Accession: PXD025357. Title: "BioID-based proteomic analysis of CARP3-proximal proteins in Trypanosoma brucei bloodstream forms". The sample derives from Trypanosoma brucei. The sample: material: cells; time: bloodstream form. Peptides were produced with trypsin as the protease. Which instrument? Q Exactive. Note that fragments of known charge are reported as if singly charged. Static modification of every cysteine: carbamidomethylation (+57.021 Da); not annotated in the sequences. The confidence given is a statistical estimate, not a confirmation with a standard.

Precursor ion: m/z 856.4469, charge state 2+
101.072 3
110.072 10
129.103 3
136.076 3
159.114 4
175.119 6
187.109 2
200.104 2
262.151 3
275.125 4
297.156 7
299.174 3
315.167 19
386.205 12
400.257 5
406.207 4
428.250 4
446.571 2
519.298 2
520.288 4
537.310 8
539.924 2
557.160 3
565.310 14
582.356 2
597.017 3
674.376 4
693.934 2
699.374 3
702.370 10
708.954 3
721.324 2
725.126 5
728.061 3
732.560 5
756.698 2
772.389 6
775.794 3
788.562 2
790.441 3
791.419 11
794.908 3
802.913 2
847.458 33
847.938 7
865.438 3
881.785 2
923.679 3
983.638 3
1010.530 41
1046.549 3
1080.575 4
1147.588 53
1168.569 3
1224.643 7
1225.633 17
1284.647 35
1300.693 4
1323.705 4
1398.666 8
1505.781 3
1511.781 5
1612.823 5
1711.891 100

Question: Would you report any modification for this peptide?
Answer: No modifications to list.

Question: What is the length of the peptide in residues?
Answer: 16 residues.

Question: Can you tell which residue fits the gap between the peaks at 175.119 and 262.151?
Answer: The difference is 87.032, which corresponds to serine (S), residue mass 87.032.

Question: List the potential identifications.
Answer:
  VTNIHHYGGTILGSSR: 0.99

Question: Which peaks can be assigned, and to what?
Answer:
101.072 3 none
110.072 10 imm. H
129.103 3 none
136.076 3 imm. Y
159.114 4 none
175.119 6 y1
187.109 2 none
200.104 2 none
262.151 3 y2
275.125 4 internal HH
297.156 7 b3-H2O
299.174 3 none
315.167 19 b3
386.205 12 none
400.257 5 a4
406.207 4 y4
428.250 4 b4
446.571 2 none
519.298 2 none
520.288 4 none
537.310 8 none
539.924 2 none
557.160 3 none
565.310 14 b5
582.356 2 none
597.017 3 none
674.376 4 a6
693.934 2 none
699.374 3 y13(2+)
702.370 10 b6
708.954 3 none
721.324 2 none
725.126 5 none
728.061 3 none
732.560 5 none
756.698 2 none
772.389 6 none
775.794 3 none
788.562 2 none
790.441 3 y8
791.419 11 none
794.908 3 none
802.913 2 none
847.458 33 y9
847.938 7 prec-NH3(2+)
865.438 3 b7
881.785 2 none
923.679 3 none
983.638 3 none
1010.530 41 y10
1046.549 3 none
1080.575 4 none
1147.588 53 y11
1168.569 3 none
1224.643 7 none
1225.633 17 none
1284.647 35 y12
1300.693 4 none
1323.705 4 none
1398.666 8 none
1505.781 3 none
1511.781 5 y14
1612.823 5 y15
1711.891 100 prec